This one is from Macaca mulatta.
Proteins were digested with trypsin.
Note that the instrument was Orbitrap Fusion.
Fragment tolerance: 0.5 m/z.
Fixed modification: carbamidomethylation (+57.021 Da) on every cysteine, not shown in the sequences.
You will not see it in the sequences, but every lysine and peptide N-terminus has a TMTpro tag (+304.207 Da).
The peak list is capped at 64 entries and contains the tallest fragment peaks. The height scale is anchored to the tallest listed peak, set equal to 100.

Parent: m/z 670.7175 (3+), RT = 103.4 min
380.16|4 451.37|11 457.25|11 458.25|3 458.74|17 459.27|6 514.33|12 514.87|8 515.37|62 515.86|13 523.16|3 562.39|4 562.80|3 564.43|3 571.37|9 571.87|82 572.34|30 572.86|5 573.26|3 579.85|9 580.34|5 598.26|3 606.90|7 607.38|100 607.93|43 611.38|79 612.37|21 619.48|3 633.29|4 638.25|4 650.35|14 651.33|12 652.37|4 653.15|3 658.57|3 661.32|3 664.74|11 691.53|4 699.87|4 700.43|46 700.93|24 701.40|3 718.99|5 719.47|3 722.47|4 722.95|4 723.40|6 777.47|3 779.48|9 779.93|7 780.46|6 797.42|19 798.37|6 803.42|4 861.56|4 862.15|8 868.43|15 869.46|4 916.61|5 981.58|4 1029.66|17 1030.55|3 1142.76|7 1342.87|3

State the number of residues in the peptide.
Its length is 19 residues.

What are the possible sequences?
AGGALELLLAEGPGPAGGR
Reliability: 0.99

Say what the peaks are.
607.38 b10++ | 571.87 b9++ | 611.38 y7 | 515.37 b8++ | 700.43 b12++ | 612.37 y7 iso1 | 797.42 y9 | 458.74 b7++ | 1029.66 b8 | 868.43 y10 | 650.35 y8-H2O | 514.33 y6 | 664.74 precursor-H2O+++ | 457.25 y5 | 1142.76 b9 | 798.37 y9 iso1 | 916.61 b7 | 861.56 b16++ | 981.58 y11 | 803.42 b6 | 869.46 y10 iso1 | 691.53 b12-H2O++ | 777.47 b14++ | 1030.55 b8 iso1 | 458.25 y5 iso1 | 1342.87 b11

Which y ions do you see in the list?
y5, y6, y7, y9, y10 and y11.

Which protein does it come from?
Meteorin, glial cell differentiation regulator (METRN, A0A5F8ADB0), residues 148 to 166.